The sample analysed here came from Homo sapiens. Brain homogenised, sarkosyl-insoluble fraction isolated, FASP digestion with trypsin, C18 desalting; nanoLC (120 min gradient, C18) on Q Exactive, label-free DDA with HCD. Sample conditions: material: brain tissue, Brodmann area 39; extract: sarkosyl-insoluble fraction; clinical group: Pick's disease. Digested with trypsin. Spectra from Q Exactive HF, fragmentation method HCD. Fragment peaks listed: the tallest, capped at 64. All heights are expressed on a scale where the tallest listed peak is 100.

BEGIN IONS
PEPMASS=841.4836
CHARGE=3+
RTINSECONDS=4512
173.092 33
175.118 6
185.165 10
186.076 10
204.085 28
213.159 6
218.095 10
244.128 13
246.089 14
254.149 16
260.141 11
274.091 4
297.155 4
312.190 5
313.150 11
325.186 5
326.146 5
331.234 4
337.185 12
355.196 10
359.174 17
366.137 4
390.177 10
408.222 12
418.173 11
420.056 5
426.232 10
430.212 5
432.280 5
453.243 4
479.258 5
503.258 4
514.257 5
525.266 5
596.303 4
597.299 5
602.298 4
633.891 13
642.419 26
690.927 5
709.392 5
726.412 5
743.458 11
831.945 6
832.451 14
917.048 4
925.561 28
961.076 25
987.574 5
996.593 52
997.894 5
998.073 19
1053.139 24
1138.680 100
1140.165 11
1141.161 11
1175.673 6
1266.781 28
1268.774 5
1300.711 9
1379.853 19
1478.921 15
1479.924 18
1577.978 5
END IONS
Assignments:
331.234 y_3+
432.280 y_4+
642.419 y_6+
743.458 y_7+
1138.680 y_11+
1266.781 y_12+
633.891 y_12++
1379.853 y_13+
1478.921 y_14+
1577.978 y_15+
925.561 y_18++
961.076 y_19++
996.593 y_20++
1053.139 y_21++
1140.165 y_22++
1175.673 y_23++
173.092 b_2+
244.128 b_3+
418.173 b_4+
602.298 b_6+
917.048 y_18-NH3++
987.574 y_20-H2O++
831.945 b_17-H2O++
832.451 b_17-NH3++
390.177 a_4+
185.165 VI-CO internal
213.159 VI internal
218.095 AC[+71.0371]-CO internal
246.089 AC[+71.0371] internal
297.155 PAQ internal
312.190 TPL internal
359.174 AC[+71.0371]L internal
426.232 QVTP internal
430.212 AAC[+71.0371]L internal
1479.924 y_14+ M+1
Proposed peptides:
1) TAAC[+71.0371]LAAGNTVVIKPAQVTPLTALK (0.99)
Molecular formula: C112H196N30O33S
Explained intensity: 71%
Bond coverage: 15 of 24
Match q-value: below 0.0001
From protein: Cytosolic 10-formyltetrahydrofolate dehydrogenase (ALDH1L1, O75891)
Taxon: Homo sapiens
Residues whose order the peaks leave open: T1-A2, G8-T10, P15-V18, P20-L21, A23-K25